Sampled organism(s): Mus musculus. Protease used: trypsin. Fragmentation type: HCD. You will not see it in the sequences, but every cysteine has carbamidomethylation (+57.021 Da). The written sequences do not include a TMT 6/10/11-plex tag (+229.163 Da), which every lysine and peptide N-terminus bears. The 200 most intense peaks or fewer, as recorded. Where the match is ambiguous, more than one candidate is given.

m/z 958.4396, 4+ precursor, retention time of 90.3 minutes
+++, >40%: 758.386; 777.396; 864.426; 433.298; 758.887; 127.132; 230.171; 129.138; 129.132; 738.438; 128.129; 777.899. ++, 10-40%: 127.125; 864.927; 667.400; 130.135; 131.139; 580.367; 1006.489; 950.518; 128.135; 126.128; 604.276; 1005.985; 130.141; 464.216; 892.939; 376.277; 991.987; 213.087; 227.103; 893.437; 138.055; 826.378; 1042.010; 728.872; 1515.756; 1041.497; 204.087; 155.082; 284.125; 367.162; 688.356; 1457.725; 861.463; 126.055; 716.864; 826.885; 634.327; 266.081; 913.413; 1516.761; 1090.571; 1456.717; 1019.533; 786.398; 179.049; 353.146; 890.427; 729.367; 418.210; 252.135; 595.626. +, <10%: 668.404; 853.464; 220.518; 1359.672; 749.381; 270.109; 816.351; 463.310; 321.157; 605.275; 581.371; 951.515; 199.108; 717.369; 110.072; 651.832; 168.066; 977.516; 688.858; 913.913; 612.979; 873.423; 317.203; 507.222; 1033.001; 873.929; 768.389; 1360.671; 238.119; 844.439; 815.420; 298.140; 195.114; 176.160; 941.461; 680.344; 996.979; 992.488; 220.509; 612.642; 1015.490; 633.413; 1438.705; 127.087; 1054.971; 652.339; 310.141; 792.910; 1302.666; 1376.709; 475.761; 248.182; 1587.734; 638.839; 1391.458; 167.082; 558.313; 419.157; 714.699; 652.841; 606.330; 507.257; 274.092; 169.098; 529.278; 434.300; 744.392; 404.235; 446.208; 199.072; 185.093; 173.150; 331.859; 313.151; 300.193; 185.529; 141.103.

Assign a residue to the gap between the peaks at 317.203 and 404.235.
Measured gap 87.032 versus residue mass 87.032: a match to serine (S).

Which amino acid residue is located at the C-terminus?
The residue is lysine (K).

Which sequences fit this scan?
1. SSTEARPGTSTAGT(ph)PDGPEAPPGPDAS(ph)PDASFGK: 0.98

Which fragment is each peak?
126.128 reporter, 127.087 internal-PG-28, 127.125 reporter, 127.132 reporter, 128.129 reporter, 128.135 reporter, 129.132 reporter, 129.138 reporter, 130.135 reporter, 130.141 reporter, 131.139 reporter, 141.103 internal-AP-28, 155.082 internal-PG, 169.098 internal-AP, 185.093 internal-PD-28, 195.114 internal-PP, 199.108 internal-PE-28, 213.087 internal-PD, 227.103 internal-PE, 230.171 intact tag, 252.135 internal-PPG, 270.109 internal-PDG, 284.125 internal-GPE, 298.140 internal-PEA, 317.203 b1, 367.162 internal-PDGP, 376.277 y1, 404.235 b2, 433.298 y2, 434.300 y2 iso1, 464.216 internal-PPGPD, 475.761 y7(2+), 580.367 y3, 581.371 y3 iso1, 606.330 a4, 634.327 b4, 651.832 y11-98(2+), 652.339 y11-98(2+) iso1, 652.841 y11-98(2+) iso2, 667.400 y4, 668.404 y4 iso1, 680.344 y12-98(2+), 688.356 b12(2+), 688.858 b12(2+) iso1, 716.864 b13(2+), 717.369 b13(2+) iso1, 728.872 y13-98(2+), 729.367 y13-98(2+) iso1, 738.438 y5, 758.386 b14-98(2+), 758.887 b14-98(2+) iso1, 777.396 y14-98(2+), 777.899 y14-98(2+) iso1, 826.378 y14(2+), 826.885 y14(2+) iso1, 844.439 b6-17, 853.464 y6, 861.463 b6, 864.426 b16-98(2+), 864.927 b16-98(2+) iso1, 892.939 b17-98(2+), 893.437 b17-98(2+) iso1, 913.413 b16(2+), 913.913 b16(2+) iso1, 941.461 b18-98(2+), 950.518 y7, 951.515 y7 iso1, 1005.985 b19-98(2+), 1006.489 b19-98(2+) iso1, 1019.533 y8-98, 1041.497 b20-98(2+), 1054.971 b19(2+), 1090.571 y9-98, 1302.666 y11-98, 1359.672 y12-98, 1360.671 y12-98 iso1, 1515.756 b14-98, 1516.761 b14-98 iso1

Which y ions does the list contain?
y1, y2, y3, y4, y5, y6, y7 and y14.